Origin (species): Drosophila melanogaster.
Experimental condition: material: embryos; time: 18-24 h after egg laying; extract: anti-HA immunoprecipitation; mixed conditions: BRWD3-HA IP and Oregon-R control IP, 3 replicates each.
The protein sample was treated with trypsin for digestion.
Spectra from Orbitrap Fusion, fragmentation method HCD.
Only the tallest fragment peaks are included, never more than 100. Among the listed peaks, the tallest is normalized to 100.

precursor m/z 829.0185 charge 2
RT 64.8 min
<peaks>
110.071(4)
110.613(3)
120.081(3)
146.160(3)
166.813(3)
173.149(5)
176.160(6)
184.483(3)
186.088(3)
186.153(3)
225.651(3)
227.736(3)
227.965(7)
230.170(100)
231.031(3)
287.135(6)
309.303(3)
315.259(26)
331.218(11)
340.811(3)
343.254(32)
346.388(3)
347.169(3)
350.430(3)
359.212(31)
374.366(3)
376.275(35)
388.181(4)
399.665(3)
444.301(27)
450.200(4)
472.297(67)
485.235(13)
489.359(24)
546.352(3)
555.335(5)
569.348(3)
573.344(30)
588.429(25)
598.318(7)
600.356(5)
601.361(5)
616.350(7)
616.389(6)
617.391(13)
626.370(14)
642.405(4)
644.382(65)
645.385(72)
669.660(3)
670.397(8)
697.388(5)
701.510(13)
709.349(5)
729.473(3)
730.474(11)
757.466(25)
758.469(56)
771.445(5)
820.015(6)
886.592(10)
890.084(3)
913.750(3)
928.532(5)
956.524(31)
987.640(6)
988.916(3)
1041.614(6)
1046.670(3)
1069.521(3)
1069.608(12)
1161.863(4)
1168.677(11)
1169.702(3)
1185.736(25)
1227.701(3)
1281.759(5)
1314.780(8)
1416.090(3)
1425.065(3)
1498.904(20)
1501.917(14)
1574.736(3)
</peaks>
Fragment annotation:
376.275	y1
489.359	y2
588.429	y3
701.510	y4
886.592	y6
987.640	y7
1185.736	y9
1314.780	y10
343.254	b1
472.297	b2
569.348	b3
670.397	b4
771.445	b5
956.524	b7
1069.608	b8
1168.677	b9
1281.759	b10
315.259	a1
444.301	a2
642.405	a4
928.532	a7
1041.614	a8
820.015	prec-H2O²⁺
287.135	int TGQ
388.181	int TTGQ
485.235	int PTTGQ
598.318	int PTTGQI
230.170	cleaved tag
First choice: (+229.16)-IEPTTGQIVLK(+229.16), 0.99
Modifications: a TMT 6/10/11-plex tag on the N-terminus and a TMT 6/10/11-plex tag on K11; Molecular formula: C70[13C]8H135N15[15N]2O21; Precursor error: -0.2 ppm; Explained intensity: 50%; Bond coverage: 9 of 10; Organism: Drosophila melanogaster; Observed mass: 1656.022 Da